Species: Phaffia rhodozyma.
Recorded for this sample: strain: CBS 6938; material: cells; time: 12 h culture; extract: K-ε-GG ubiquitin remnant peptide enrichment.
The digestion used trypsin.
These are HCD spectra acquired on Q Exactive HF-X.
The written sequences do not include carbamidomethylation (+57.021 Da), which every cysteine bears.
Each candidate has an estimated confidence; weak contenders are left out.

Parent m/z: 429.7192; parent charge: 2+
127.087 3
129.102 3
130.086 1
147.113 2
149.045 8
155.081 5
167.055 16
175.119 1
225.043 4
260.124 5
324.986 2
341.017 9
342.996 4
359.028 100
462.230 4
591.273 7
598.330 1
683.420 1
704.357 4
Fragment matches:
y1	175.119
y4	462.230
y5	591.273
y6	704.357
b2	155.081
a2	127.087
Interpretation: GPIESAER (prob. 90%)
Modifications: none
Calculated mass: 857.4243 Da
Error: -0.5 ppm
Backbone bonds with an ion: 4 of 7
Protein match: ATP synthase subunit alpha (A0A0F7SX45)
Organism: Phaffia rhodozyma
Stretches of unproven order: G1-P2, S5-E7